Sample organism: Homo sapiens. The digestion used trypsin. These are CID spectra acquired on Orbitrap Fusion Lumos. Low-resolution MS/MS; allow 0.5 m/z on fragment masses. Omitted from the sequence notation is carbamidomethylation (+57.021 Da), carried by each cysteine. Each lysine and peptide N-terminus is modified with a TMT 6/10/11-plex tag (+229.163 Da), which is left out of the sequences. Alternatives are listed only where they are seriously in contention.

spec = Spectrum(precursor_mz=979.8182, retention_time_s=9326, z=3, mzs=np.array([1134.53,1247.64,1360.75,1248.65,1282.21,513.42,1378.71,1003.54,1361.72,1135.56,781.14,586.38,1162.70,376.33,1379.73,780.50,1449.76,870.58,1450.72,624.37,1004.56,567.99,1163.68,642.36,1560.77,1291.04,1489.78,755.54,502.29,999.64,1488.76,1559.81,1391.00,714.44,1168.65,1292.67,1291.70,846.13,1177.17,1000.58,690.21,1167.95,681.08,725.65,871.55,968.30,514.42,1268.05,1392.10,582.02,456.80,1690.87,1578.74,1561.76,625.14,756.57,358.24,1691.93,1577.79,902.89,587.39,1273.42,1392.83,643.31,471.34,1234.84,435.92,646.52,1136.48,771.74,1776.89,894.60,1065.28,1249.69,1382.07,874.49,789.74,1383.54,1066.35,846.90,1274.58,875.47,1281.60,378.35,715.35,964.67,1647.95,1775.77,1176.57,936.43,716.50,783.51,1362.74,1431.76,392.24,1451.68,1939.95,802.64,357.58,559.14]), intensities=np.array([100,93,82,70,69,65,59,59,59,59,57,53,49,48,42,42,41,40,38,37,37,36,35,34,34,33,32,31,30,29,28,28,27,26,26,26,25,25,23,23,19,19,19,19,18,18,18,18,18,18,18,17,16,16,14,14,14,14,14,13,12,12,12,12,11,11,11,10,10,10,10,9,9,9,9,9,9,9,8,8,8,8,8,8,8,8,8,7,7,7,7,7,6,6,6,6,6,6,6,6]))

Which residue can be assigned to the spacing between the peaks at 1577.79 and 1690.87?
Observed difference: 113.08. Matching residue: leucine or isoleucine (L/I). Residue mass: 113.08.

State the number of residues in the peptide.
20 amino acid residues.

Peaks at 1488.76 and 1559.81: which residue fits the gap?
With a residue mass of 71.04, alanine (A) matches the gap of 71.05.

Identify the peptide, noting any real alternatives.
QLDQCEMILQASEYEDLEHK
Est. probability: 0.99

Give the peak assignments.
y1 (376.33), y2 (513.42), y3 (642.36), y4 (755.54), y4++ (378.35), y5 (870.58), y5++ (435.92), y6 (999.64), y7 (1162.70), y7++ (582.02), y8 (1291.70), y8++ (646.52), y9 (1378.71), y10 (1449.76), y10++ (725.65), y11 (1577.79), y11++ (789.74), y12 (1690.87), y12++ (846.13), y13++ (902.89), y14++ (968.30), y17++ (1176.57), y19++ (1291.04), b1 (358.24), b2 (471.34), b3 (586.38), b4 (714.44), b5 (874.49), b6 (1003.54), b7 (1134.53), b7++ (567.99), b8 (1247.64), b9 (1360.75), b10 (1488.76), b11 (1559.81), b11++ (780.50), b13 (1775.77), y10-H2O (1431.76), y3-H2O or b8++ (624.37), b9++ or y9-H2O++ (681.08), y2 M+1 (514.42), b3 M+1 (587.39), y3 M+1 (643.31), b4 M+1 (715.35), y4 M+1 (756.57), y5 M+1 (871.55), y6 M+1 (1000.58), b6 M+1 (1004.56), b7 M+1 (1135.56), y7 M+1 (1163.68), b8 M+1 (1248.65), b9 M+1 (1361.72), y9 M+1 (1379.73), y10 M+1 (1450.72), b10 M+1 (1489.78), y11 M+1 (1578.74), y12 M+1 (1691.93), b13 M+1 (1776.89)

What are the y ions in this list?
y1, y2, y3, y4, y5, y6, y7, y8, y9, y10, y11, y12, y13, y14, y17 and y19.

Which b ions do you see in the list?
b1, b2, b3, b4, b5, b6, b7, b8, b9, b10, b11 and b13.

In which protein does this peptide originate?
5'-deoxynucleotidase HDDC2 (HDDC2, Q7Z4H3), residues 141 to 160.

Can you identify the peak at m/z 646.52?
The m/z 646.52 peak is y8++, meaning the last 8 residues (EYEDLEHK), charge 2+.